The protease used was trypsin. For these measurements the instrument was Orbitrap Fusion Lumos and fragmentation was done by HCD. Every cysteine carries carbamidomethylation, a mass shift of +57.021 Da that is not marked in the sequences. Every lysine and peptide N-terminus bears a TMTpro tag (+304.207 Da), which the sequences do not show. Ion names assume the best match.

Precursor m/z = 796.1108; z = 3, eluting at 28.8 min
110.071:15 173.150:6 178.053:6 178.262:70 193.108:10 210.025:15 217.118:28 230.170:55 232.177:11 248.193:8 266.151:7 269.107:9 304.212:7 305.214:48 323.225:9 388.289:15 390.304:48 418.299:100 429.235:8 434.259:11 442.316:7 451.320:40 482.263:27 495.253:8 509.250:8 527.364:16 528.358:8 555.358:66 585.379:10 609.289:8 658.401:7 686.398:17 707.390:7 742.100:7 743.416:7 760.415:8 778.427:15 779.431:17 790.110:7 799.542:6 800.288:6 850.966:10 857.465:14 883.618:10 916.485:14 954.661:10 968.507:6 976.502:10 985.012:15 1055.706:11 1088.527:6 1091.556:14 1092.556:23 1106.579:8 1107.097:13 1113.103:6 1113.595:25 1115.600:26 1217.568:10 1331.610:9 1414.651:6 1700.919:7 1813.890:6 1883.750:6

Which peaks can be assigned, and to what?
110.071: H immonium, 269.107: internal HM, 305.214: whole tag, 390.304: a1, 418.299: b1, 429.235: b5²⁺, 442.316: y2²⁺, 451.320: y1, 509.250: b6²⁺, 527.364: a2, 528.358: y4²⁺, 555.358: b2, 585.379: y5²⁺, 609.289: b8²⁺, 658.401: a3, 686.398: b3, 743.416: b4, 790.110: precursor-H2O³⁺, 850.966: y10²⁺, 857.465: b5, 883.618: y2, 916.485: y11²⁺, 954.661: y3, 968.507: b12²⁺, 976.502: y12-NH3²⁺, 985.012: y12²⁺, 1055.706: y4, 1088.527: b7, 1217.568: b8, 1331.610: b9, 1414.651: b10-H2O, 1700.919: y10

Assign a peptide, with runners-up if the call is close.
* IHMGNCAENTAKK (confidence 99%)

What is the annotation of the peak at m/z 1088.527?
The peak at m/z 1088.527 is b7: the first 7 residues (IHMGNCA), charge 1+.